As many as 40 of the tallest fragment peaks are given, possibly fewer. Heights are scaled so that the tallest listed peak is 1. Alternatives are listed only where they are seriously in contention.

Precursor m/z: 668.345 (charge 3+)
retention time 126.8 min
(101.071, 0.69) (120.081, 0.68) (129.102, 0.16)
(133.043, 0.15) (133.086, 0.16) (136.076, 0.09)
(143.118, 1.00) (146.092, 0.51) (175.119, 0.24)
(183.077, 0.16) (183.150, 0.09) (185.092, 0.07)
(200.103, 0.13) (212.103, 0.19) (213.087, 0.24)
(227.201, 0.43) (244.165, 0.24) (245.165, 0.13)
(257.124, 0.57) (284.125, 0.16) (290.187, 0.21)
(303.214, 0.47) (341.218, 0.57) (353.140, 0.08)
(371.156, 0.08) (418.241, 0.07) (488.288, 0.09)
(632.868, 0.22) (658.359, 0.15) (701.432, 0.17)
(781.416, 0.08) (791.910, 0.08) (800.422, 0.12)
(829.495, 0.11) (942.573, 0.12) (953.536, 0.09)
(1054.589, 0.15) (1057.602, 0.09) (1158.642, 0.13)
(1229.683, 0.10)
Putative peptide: [Carbamidomethyl]-AQFPDASATDLQGLIDKR, tentative, 55%
Observed mass: 2002.013 Da
Fragment ions:
101.071	a1
120.081	imm. F
175.119	y1
257.124	b2
284.125	internal PDA
303.214	y2
371.156	internal PDAS
418.241	y3
701.432	y6
791.910	y15-NH3^2+
800.422	y15^2+
829.495	y7
942.573	y8
1057.602	y9
1158.642	y10
1229.683	y11

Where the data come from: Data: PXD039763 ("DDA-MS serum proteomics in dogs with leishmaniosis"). The sample under study is from Canis lupus familiaris. Conditions of this sample: material: serum; extract: SCX elution 100 mM NH4HCO3. The peptides result from digestion with trypsin. Spectrometer: Q Exactive.